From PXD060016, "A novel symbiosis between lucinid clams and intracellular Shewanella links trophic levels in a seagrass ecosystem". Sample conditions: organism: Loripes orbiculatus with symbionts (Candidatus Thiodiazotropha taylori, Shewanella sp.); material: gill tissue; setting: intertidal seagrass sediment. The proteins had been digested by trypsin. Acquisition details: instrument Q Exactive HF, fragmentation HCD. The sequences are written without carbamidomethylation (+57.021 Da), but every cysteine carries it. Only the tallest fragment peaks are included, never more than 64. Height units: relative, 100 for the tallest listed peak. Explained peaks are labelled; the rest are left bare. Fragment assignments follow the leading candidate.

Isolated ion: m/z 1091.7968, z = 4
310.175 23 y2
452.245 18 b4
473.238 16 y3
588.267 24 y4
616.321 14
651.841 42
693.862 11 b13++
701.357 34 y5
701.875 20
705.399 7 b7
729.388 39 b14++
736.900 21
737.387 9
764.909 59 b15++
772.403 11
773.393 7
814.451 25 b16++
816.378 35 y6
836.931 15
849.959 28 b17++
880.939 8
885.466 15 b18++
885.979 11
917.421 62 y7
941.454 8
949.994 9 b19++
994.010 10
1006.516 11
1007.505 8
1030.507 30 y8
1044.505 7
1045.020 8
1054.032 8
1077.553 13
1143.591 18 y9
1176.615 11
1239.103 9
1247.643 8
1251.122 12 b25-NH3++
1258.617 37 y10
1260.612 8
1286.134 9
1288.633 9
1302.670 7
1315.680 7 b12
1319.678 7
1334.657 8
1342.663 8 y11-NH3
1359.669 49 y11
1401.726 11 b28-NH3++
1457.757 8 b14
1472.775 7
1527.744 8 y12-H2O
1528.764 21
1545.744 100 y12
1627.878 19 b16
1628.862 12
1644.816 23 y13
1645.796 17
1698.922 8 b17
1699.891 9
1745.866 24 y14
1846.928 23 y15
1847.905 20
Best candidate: [Delta:H(2)C(2)]-VTPQPGVPREEVAAAVAAESSTGTWTTVWTDLLTDLDYYK
Estimated probability: 0.25